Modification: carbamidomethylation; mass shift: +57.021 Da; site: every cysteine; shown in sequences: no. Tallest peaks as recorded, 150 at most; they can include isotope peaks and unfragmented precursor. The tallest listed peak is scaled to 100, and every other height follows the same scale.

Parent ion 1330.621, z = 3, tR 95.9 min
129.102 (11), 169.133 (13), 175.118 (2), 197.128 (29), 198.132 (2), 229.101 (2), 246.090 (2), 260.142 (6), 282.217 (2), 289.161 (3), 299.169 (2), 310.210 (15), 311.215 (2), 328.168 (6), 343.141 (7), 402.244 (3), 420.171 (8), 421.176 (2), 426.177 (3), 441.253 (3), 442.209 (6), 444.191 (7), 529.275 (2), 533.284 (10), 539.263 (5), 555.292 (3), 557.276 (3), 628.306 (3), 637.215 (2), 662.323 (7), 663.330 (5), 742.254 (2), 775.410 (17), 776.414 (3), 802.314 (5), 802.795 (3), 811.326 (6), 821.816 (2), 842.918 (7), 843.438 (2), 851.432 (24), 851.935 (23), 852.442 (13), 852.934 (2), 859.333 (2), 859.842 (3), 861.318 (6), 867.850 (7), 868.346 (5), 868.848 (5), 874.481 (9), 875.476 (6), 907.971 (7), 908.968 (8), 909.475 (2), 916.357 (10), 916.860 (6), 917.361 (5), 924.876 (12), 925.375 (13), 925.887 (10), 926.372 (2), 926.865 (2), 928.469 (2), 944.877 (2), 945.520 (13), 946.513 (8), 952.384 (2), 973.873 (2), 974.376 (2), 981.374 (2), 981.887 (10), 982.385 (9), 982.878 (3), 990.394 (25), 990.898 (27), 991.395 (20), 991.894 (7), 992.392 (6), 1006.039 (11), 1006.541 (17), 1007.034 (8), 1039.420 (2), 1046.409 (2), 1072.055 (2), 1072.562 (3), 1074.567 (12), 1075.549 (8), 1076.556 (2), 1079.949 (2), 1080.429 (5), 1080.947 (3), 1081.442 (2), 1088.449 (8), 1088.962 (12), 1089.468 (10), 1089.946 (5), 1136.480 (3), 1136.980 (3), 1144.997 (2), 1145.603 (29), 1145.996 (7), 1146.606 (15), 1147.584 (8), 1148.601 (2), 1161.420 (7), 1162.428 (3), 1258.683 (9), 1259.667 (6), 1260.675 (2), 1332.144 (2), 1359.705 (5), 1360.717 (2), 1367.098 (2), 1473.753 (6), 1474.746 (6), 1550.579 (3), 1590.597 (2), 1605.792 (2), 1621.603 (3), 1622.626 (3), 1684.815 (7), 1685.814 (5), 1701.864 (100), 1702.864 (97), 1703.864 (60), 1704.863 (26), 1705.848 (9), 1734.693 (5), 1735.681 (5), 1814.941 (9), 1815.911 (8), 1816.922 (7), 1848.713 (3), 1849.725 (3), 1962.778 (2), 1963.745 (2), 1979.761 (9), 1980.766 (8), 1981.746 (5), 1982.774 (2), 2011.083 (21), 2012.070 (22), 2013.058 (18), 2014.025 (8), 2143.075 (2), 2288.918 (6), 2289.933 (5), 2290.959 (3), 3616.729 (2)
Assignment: MKCPDGGDNADSSNTALNMPVIPMNTIAEAVIEMINR (99%)
Modified residues: only the fixed ones | Elemental formula: C164H273N47O58S5 | Theoretical neutral mass: 3988.8461 Da | Source protein: UDP-N-acetylglucosamine--peptide N-acetylglucosaminyltransferase 110 kDa subunit (OGT, O15294) | Protein's organism: Homo sapiens | Stretches of unproven order: M1-K2, P4-D8, N9-A10, S12-T15, P20-V21, P23-M24
Peak labels: 169.133 = int(PV-CO), 175.118 = y1, 197.128 = int(PV), 198.132 = int(PV) iso1, 229.101 = int(MP), 246.090 = int(NM), 260.142 = b2, 289.161 = y2, 299.169 = int(ALN), 310.210 = int(PVI), 311.215 = int(PVI) iso1, 328.168 = int(MPV), 343.141 = int(NMP), 402.244 = y3, 420.171 = b3, 421.176 = b3 iso1, 441.253 = int(MPVI), 442.209 = int(NMPV), 444.191 = int(PMNT), 529.275 = y9-NH3²⁺, 533.284 = y4, 557.276 = int(PMNTI), 628.306 = int(PMNTIA), 662.323 = y5, 663.330 = y5 iso1, 775.410 = y6, 776.414 = y6 iso1, 802.314 = b16-H2O²⁺, 802.795 = b16-NH3²⁺, 811.326 = b16²⁺, 842.918 = y15-NH3²⁺, 851.432 = y15²⁺, 851.935 = y15²⁺ iso1, 852.442 = y15²⁺ iso2, 859.333 = b17-NH3²⁺, 859.842 = b17-NH3²⁺ iso1, 861.318 = b8, 867.850 = b17²⁺, 868.346 = b17²⁺ iso1, 868.848 = b17²⁺ iso2, 874.481 = y7, 907.971 = y16²⁺, 916.357 = b18-NH3²⁺, 916.860 = b18-NH3²⁺ iso1, 917.361 = b18-NH3²⁺ iso2, 924.876 = b18²⁺, 925.375 = b18²⁺ iso1, 945.520 = y8, 981.374 = b19-H2O²⁺, 981.887 = b19-NH3²⁺, 982.385 = b19-NH3²⁺ iso1, 982.878 = b19-NH3²⁺ iso2, 990.394 = b19²⁺, 990.898 = b19²⁺ iso1, 991.395 = b19²⁺ iso2, 991.894 = b19²⁺ iso3, 1006.039 = y18²⁺, 1006.541 = y18²⁺ iso1, 1007.034 = y18²⁺ iso2, 1046.409 = b10, 1074.567 = y9, 1079.949 = b21-NH3²⁺, 1088.449 = b21²⁺, 1136.480 = b22-NH3²⁺, 1136.980 = b22-NH3²⁺ iso1, 1144.997 = b22²⁺, 1145.603 = y10, 1146.606 = y10 iso1, 1161.420 = b11, 1162.428 = b11 iso1, 1258.683 = y11, 1359.705 = y12, 1360.717 = y12 iso1, 1473.753 = y13, 1474.746 = y13 iso1, 1550.579 = b15, 1621.603 = b16, 1684.815 = y15-NH3, 1685.814 = y15-NH3 iso1, 1701.864 = y15, 1702.864 = y15 iso1, 1703.864 = y15 iso2, 1704.863 = y15 iso3, 1734.693 = b17, 1735.681 = b17 iso1, 1814.941 = y16, 1848.713 = b18, 1849.725 = b18 iso1, 1962.778 = b19-NH3, 1979.761 = b19, 1980.766 = b19 iso1, 2011.083 = y18, 2012.070 = y18 iso1, 2013.058 = y18 iso2

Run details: Sample organism: Homo sapiens. Experimental condition: extract: whole proteome; method: triplex SILAC (light/medium/heavy), basic reversed-phase fractionation, Q Exactive; silac mix: light lenalidomide 1 uM, medium lenalidomide 10 uM, heavy DMSO; fraction: 10. Protease for the digest: trypsin. MS/MS fragmentation: HCD.